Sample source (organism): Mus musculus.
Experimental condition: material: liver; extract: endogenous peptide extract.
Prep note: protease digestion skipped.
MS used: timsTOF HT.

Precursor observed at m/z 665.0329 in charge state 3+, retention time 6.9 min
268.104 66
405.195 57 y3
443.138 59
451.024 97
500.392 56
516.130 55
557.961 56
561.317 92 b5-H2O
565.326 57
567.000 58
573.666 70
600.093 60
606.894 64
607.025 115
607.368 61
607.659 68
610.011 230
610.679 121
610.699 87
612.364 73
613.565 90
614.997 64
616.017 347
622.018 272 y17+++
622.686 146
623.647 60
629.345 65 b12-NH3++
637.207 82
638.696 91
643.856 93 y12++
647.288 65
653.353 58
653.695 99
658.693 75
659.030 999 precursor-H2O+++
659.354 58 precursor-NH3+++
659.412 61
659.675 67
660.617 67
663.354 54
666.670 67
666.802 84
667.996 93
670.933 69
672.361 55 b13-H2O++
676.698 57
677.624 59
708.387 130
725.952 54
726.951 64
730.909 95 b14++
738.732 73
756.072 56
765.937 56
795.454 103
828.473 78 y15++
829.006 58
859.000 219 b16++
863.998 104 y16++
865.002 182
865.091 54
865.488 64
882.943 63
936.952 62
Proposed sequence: EHAKLQASVRGPSVKKEE
Match probability: 0.90
PTMs: none
Formula: C85H145N27O28
Calculated monoisotopic mass: 1992.0752 Da
Precursor error: +0.8 ppm
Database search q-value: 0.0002
Observed mass: 1992.077 Da